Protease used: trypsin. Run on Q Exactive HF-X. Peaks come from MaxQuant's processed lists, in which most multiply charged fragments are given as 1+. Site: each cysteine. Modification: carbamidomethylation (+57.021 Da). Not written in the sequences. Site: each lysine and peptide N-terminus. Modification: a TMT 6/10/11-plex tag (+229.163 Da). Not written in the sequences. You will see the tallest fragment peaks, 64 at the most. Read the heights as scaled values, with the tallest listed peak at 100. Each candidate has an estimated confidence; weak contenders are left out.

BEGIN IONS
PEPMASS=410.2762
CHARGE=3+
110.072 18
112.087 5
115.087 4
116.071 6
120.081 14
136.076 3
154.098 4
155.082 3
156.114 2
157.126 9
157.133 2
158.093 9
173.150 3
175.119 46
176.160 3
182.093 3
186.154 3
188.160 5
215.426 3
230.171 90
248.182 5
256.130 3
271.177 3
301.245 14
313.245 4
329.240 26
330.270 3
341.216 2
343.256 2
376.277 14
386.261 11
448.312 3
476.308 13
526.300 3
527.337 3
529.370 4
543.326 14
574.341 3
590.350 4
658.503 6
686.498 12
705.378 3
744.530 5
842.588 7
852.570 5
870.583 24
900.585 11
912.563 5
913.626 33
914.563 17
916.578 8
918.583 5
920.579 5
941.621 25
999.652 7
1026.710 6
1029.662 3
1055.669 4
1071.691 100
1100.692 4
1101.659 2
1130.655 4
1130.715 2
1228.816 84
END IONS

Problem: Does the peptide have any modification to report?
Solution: None.

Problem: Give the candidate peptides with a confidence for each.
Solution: VKPSALR
Confidence: secure, 98%

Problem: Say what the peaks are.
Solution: 112.087 (imm R-NH3) | 158.093 (y1-NH3+) | 175.119 (y1+) | 230.171 (tag ion) | 256.130 (int(PSA)) | 271.177 (y2-NH3+) | 301.245 (a1+) | 329.240 (b1+) | 526.300 (y5-NH3+) | 543.326 (y5+) | 658.503 (a2+) | 686.498 (b2+) | 842.588 (a4+) | 852.570 (b4-H2O+) | 870.583 (b4+) | 900.585 (y6+) | 913.626 (a5+) | 941.621 (b5+) | 1228.816 (p+)

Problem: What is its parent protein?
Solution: Sciellin (SCEL, O95171), residues 533 to 539.